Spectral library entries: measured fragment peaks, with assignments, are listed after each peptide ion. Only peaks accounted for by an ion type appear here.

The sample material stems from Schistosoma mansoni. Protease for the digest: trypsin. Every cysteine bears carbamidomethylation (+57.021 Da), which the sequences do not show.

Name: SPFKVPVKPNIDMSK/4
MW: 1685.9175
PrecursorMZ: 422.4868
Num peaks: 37
120.081 20 Imm-F
129.102 100 y1-18
130.086 10 y1-17
147.113 12 y1
157.097 17 a2
169.133 21 int. VP-28
185.092 10 b2
197.129 13 int. VP
212.103 7 int. PN
216.135 5 y2-18
219.080 2 int. MS
228.171 3 int. KV
234.145 15 y2
245.128 7 int. PF
276.170 16 int. FK
314.150 2 b3-18
325.188 2 int. PNI
325.223 6 int. KVP
332.160 6 b3
365.185 13 y3
373.225 5 int. PFK
375.239 8 int. FKV
376.875 2 y10^3+
440.215 10 int. PNID
460.255 9 b4
472.292 10 int. PFKV
480.212 17 y4
541.313 4 b5-18
559.324 7 b5
571.256 3 int. PNIDM
593.296 3 y5
707.339 5 y6
786.384 3 y7-18
804.392 69 y7
932.487 19 y8
1031.551 3 y9
1128.614 8 y10
Match confidence: almost certain, 99%

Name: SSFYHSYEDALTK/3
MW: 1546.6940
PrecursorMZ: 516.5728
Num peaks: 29
110.069 86 Imm-H
120.081 100 Imm-F
129.102 40 y1-18
130.086 26 y1-17
136.076 46 Imm-Y
147.077 83 a2
147.113 39 y1
175.071 32 b2
185.128 4 int. AL
207.112 21 int. SF-28
225.098 14 int. HS
230.150 16 y2-18
235.108 6 int. SF
248.160 60 y2
273.134 11 int. YH-28
301.129 35 int. YH
361.245 13 y3
388.162 10 int. YHS
432.282 33 y4
448.197 25 int. FYH
535.230 9 int. SFYH
547.308 21 y5
622.265 8 b5
676.350 9 y6
839.416 36 y7
908.434 6 y8-18
926.447 89 y8
1045.501 5 y9-18
1063.499 28 y9
Match confidence: almost certain, 99%

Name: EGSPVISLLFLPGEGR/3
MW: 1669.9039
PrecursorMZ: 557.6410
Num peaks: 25
120.081 97 Imm-F
127.087 7 int. PG-28
155.081 16 int. PG
169.133 16 int. PV-28
173.128 12 int. IS-28
175.118 41 y1
183.112 6 int. IS-18
183.149 7 int. LP-28
197.128 23 int. PV
201.124 24 int. IS
211.144 5 int. LP
232.140 19 y2
233.165 6 int. LF-28
258.132 13 y5^2+
261.158 5 int. LF
310.211 4 int. PVI
418.206 16 y4
452.215 8 b5-18
498.222 7 y5-17
515.257 100 y5
628.338 22 y6
652.327 7 b7-18
670.329 5 b7
775.407 36 y7
888.496 17 y8
Match confidence: almost certain, 99%